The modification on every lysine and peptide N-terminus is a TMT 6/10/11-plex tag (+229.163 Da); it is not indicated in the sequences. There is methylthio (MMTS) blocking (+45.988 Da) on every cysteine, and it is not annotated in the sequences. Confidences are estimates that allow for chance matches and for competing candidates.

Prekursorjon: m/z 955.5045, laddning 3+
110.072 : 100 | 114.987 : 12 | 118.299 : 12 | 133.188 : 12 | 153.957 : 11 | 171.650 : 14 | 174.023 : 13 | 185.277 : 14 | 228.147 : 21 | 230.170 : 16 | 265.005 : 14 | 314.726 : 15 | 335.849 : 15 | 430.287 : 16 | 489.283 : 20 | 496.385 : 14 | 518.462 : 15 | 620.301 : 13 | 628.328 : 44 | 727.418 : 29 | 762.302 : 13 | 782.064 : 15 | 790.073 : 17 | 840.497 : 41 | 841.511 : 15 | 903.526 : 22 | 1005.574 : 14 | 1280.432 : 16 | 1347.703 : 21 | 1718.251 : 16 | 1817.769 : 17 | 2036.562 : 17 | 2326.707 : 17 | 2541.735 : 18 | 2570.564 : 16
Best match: VTPEALHYDYVDVETLTSIVSAGR
Est. probability: 90%
Molecular formula: C125[13C]4H203N30[15N]O42 | Matched intensity: 44% | Cleavages seen: 7 of 23 | Taxon: Oryctolagus cuniculus | Precursor neutral mass: 2863.492 Da | Order not shown by the fragments: V1-T2, P3-A5, H7-D9, Y10-V11, D12-T15, L16-I19, V20-R24
What each peak is: imm(H) (110.072), cleaved tag (230.170), b2+ (430.287), y5+ (489.283), b9++ (628.328), b5+ (727.418), b6+ (840.497), y9+ (903.526), y13+ (1347.703)

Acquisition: Source species: Oryctolagus cuniculus. LV myocardium lysed in SDC/urea, TCEP/MMTS, acetone precipitation, Lys-C/trypsin digestion, TMT 10-plex labelling and pooling, high-pH reversed-phase fractionation, microflow (HALO C18, 1 mm) or nanoflow LC on Q Exactive Plus, positive mode MS2. Conditions of this sample: strain: New Zealand White; material: left ventricular myocardium; tmt channels: daunorubicin-treated and saline control, 3 animals each. Proteins were proteolysed with trypsin. Fragmented using HCD.